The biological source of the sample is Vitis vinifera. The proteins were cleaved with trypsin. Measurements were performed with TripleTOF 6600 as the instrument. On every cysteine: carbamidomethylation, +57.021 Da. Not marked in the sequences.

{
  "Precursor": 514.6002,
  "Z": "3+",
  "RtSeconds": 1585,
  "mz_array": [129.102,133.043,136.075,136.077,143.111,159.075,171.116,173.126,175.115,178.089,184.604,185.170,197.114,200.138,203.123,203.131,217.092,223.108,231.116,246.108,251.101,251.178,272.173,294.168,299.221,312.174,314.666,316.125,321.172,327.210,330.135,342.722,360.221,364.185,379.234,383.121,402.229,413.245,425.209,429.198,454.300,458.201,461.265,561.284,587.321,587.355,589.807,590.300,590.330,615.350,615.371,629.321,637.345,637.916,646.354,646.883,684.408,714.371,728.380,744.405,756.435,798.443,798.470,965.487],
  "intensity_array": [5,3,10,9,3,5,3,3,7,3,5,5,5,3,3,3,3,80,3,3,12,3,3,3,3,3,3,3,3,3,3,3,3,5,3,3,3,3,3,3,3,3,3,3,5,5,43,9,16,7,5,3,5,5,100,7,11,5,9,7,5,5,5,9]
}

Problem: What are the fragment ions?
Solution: 136.075 -> immonium Y, 171.116 -> int(LG), 175.115 -> y1, 223.108 -> a2, 251.101 -> b2, 327.210 -> int(LGR), 364.185 -> b3, 425.209 -> y3, 561.284 -> y8²⁺, 589.807 -> y9²⁺, 590.300 -> y9²⁺ 13C, 637.345 -> y10-H2O²⁺, 646.354 -> y10²⁺, 965.487 -> y7

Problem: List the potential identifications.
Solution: SYLGRPWKEYSR
Reliability: 99%

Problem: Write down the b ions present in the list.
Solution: b2 and b3.

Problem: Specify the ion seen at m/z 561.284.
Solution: m/z 561.284 = y8²⁺; the last 8 residues (RPWKEYSR), charge 2+.

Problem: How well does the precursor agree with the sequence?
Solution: The expected m/z is 514.6002, making the error +0.1 ppm.

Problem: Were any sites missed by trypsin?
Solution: 1 found, after K8.